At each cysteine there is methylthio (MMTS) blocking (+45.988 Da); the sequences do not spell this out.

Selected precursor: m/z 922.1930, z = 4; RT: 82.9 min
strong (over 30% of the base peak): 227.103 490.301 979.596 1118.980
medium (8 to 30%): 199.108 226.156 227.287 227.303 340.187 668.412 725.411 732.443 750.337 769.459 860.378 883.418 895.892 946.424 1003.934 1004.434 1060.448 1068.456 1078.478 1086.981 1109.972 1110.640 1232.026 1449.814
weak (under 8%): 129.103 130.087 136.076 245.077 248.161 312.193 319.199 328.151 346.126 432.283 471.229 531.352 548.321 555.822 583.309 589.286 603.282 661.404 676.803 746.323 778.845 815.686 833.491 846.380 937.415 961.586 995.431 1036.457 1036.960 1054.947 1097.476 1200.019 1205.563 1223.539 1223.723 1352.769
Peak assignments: 248.16 y2 | 319.20 y3 | 432.28 y4 | 531.35 y5 | 668.41 y6 | 769.46 y7 | 979.60 y9 | 490.30 y9^2+ | 1110.64 y10 | 555.82 y10^2+ | 1223.72 y11 | 1352.77 y12 | 1449.81 y13 | 725.41 y13^2+ | 226.16 b2 | 583.31 b5 | 883.42 b9 | 1205.56 b12 | 603.28 b12^2+ | 676.80 b13^2+ | 750.34 b14^2+ | 778.85 b15^2+ | 860.38 b16^2+ | 895.89 b17^2+ | 946.42 b18^2+ | 1003.93 b19^2+ | 1068.46 b20^2+ | 1118.98 b21^2+ | 746.32 b21^3+ | 1232.03 b23^2+ | 129.10 y1-H2O | 130.09 y1-NH3 | 961.59 y9-H2O | 937.42 b18-H2O^2+ | 1109.97 b21-H2O^2+ | 199.11 internal TP | 227.10 internal PE | 245.08 internal DE | 312.19 internal PLT | 328.15 internal ETP | 340.19 internal PEL | 346.13 internal TDE | 471.23 internal PELM | 548.32 internal PLTHV | 661.40 internal PLTHVL | 136.08 immonium Y | 1004.43 b19^2+ M+1
Interpretation: KPEEVGAGDQGHM[Oxidation]FGYATDETPELMPLTHVLATK
Confidence in the match: low
Other possibilities: KPEDIGAGDQGHM[Oxidation]FGYATDETPELMPLTHVLATK (low)
More than one peptide fits the precursor and some of the fragments.
Neutral mass: 3684.743 Da

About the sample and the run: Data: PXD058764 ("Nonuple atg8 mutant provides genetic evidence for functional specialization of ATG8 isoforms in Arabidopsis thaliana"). organism=Arabidopsis thaliana. The sample: strain: Col-0; material: seedlings, 7-day-old; extract: streptavidin pull-down of biotinylated proteins, on-bead trypsin digest. The protein sample was treated with trypsin for digestion. The instrument in this experiment was Orbitrap Exploris 480; ions were fragmented by HCD.